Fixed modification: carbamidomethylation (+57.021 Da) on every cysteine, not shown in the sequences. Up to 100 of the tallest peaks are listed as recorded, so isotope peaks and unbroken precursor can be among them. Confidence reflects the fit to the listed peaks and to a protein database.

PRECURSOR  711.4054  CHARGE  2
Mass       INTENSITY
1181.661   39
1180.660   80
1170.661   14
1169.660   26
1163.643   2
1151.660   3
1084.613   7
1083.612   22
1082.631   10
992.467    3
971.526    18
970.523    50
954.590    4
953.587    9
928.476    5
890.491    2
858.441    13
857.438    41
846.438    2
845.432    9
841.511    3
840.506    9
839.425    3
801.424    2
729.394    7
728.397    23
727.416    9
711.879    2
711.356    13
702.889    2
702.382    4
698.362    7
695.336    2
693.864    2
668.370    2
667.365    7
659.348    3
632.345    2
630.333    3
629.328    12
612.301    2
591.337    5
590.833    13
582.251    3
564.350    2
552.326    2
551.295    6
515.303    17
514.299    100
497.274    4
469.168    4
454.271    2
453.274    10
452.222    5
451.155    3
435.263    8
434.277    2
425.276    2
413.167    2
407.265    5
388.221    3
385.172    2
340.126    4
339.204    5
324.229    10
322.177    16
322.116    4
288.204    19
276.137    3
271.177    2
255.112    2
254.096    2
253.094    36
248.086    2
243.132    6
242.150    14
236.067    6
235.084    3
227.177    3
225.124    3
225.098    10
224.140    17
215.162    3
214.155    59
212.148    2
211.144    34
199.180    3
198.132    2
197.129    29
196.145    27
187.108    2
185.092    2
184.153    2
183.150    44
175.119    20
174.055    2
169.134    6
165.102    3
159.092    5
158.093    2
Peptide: QLPLLEVDPELR
Match confidence: 99%
Formula: C64H108N16O20 | Matched intensity: 68% | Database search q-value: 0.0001 | Neutral mass: 1420.796 Da | Order not shown by the fragments: Q1-L2, P9-E10
Ions assigned: 158.093 (y1-NH3) | 175.119 (y1) | 183.150 (internal LP-CO) | 184.153 (internal LP-CO isotope) | 199.180 (internal LL-CO) | 211.144 (internal LP) | 212.148 (internal LP isotope) | 214.155 (a2) | 224.140 (b2-H2O) | 225.124 (b2-NH3) | 227.177 (internal LL) | 242.150 (b2) | 243.132 (internal LE) | 271.177 (y2-NH3) | 288.204 (y2) | 322.177 (b3-NH3) | 324.229 (internal LPL) | 339.204 (b3) | 434.277 (b4-H2O) | 435.263 (b4-NH3) | 453.274 (internal PLLE) | 497.274 (y4-NH3) | 514.299 (y4) | 515.303 (y4 isotope) | 590.833 (y10^2) | 591.337 (y10^2 isotope) | 612.301 (y5-NH3) | 629.328 (y5) | 630.333 (y5 isotope) | 667.365 (internal PLLEVD) | 668.370 (internal PLLEVD isotope) | 728.397 (y6) | 839.425 (y7-H2O) | 857.438 (y7) | 858.441 (y7 isotope) | 970.523 (y8) | 971.526 (y8 isotope) | 1083.612 (y9) | 1084.613 (y9 isotope) | 1163.643 (y10-NH3) | 1180.660 (y10) | 1181.661 (y10 isotope)

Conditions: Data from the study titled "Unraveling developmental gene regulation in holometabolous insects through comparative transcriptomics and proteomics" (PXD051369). The sample originates from Bombyx mori. Sample conditions: material: whole animal; time: egg, freshly laid (white); stage: egg. Digested with trypsin. MS/MS on Orbitrap Exploris 480, fragmentation by HCD.